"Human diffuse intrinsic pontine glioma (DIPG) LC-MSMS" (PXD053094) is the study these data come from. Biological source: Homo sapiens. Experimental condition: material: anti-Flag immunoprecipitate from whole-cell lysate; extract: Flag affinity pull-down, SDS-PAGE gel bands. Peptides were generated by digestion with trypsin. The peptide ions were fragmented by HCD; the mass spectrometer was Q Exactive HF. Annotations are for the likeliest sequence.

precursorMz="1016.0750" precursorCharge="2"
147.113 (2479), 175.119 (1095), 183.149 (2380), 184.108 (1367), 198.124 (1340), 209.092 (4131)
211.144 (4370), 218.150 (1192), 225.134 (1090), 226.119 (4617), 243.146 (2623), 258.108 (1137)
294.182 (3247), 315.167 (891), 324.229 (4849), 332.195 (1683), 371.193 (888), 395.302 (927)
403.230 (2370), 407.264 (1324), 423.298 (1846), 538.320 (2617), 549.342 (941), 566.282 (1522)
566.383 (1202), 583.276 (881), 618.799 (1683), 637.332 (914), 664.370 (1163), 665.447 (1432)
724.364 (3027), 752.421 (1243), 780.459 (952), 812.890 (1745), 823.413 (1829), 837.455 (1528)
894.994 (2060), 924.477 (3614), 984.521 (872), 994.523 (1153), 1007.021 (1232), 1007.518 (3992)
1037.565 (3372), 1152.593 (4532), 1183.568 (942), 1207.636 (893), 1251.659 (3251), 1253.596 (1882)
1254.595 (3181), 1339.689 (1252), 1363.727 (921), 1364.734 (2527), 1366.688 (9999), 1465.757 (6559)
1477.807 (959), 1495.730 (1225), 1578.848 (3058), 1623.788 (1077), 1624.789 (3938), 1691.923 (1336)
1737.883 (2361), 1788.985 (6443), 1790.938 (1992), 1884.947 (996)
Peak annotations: 1366.688 is y13, 1465.757 is y14, 1788.985 is y17, 324.229 is int. PLL, 226.119 is b2-NH3, 1152.593 is y11, 211.144 is int. PL, 924.477 is y9, 1037.565 is y10, 1251.659 is y12, 1578.848 is y15, 724.364 is y7, 243.146 is b2, 147.113 is y1, 183.149 is int. PL-CO, 403.230 is y4, 894.994 is y17^2, 423.298 is int. PLLV, 332.195 is y3, 837.455 is y8, 1691.923 is y16, 218.150 is y2, 225.134 is b2-H2O, 780.459 is b7, 549.342 is b5-NH3, 637.332 is y6, 315.167 is y3-NH3
Leading candidate: NKPLLVDVDLSLSAYANAK
Posterior probability: 0.90
PTMs: none
Elemental formula: C91H151N23O29
Calculated mass: 2030.1048 Da
Error: +15.1 ppm
Cleavages seen: 16 of 18
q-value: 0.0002
Species: Homo sapiens
Residues whose order the peaks leave open: N1-K2, A14-Y15